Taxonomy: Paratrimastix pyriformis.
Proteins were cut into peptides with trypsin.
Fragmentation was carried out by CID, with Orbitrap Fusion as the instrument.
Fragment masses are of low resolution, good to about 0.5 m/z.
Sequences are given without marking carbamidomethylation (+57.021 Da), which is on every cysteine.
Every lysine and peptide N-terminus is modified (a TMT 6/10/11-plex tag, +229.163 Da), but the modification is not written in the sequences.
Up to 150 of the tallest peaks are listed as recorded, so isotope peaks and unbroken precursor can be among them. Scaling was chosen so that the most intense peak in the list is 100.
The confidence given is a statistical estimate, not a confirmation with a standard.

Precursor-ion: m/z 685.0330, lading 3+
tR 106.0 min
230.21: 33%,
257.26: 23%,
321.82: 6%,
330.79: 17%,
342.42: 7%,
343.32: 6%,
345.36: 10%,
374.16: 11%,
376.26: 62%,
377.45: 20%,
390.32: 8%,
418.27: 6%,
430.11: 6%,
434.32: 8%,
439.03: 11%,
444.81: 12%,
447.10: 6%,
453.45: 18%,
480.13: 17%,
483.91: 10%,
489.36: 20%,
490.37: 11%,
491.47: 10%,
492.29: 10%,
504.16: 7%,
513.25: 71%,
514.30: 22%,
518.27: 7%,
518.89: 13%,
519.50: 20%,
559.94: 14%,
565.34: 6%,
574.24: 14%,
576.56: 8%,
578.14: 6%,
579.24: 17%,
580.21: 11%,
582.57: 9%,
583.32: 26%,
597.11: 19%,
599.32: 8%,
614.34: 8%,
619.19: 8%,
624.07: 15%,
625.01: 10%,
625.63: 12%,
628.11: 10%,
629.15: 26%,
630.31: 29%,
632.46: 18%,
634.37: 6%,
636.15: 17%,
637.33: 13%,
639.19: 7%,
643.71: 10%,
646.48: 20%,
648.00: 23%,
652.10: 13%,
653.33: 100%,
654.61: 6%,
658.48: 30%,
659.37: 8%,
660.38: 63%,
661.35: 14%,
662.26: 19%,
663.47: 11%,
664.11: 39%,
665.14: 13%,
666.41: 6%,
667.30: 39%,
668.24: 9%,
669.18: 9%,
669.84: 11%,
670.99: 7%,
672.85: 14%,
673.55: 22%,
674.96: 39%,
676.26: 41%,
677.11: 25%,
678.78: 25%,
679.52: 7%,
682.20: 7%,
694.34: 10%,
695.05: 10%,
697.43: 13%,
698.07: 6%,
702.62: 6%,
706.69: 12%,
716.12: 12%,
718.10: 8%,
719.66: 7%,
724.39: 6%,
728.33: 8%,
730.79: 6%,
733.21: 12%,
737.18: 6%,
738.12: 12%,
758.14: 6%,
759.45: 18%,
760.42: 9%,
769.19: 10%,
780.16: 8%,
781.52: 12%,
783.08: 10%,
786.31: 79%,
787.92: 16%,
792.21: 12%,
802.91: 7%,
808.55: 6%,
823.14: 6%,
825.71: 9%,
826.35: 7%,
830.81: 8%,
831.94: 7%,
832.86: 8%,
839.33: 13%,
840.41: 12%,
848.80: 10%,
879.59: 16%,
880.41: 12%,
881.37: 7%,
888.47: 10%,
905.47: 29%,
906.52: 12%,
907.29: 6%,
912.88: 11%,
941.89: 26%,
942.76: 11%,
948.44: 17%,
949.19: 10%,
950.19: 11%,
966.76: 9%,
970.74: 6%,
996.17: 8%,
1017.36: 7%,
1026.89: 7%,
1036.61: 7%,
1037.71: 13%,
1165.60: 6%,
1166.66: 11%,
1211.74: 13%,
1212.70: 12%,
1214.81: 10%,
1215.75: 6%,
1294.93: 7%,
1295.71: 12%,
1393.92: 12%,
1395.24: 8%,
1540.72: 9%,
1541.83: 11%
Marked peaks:
| m/z | ion |
|---|---|
| 376.26 | y1 |
| 513.25 | y2 |
| 257.26 | y2^2 |
| 660.38 | y3 |
| 330.79 | y3^2 |
| 759.45 | y4 |
| 888.47 | y5 |
| 658.48 | y9^2 |
| 738.12 | y11^2 |
| 480.13 | b2 |
| 579.24 | b3 |
| 905.47 | b7 |
| 453.45 | b7^2 |
| 1036.61 | b8 |
| 518.89 | b8^2 |
| 1165.60 | b9 |
| 583.32 | b9^2 |
| 648.00 | b10^2 |
| 697.43 | b11^2 |
| 1540.72 | b12 |
| 839.33 | b13^2 |
| 662.26 | b4-H2O |
| 377.45 | y1 M+1 |
| 514.30 | y2 M+1 |
| 661.35 | y3 M+1 |
| 760.42 | y4 M+1 |
| 906.52 | b7 M+1 |
| 1541.83 | b12 M+1 |
Top candidate: YSVTGPAMEEVFHK
Assignment confidence: 99%
PTMs: only the fixed ones
Formula: C88[13C]8H147N19[15N]2O26S
Theoretical neutral mass: 2052.0756 Da
Explained intensity: 28%
Cleavages seen: 10 of 13
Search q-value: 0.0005
Source protein: Trehalase (PAPYR_6111, A0ABQ8UFV5)
Residues: 795-808
Neutral mass: 2052.077 Da
Peptide ends: one end was not made by the enzyme
Residues the ladder does not order: Y1-S2, T4-G5, P6-A7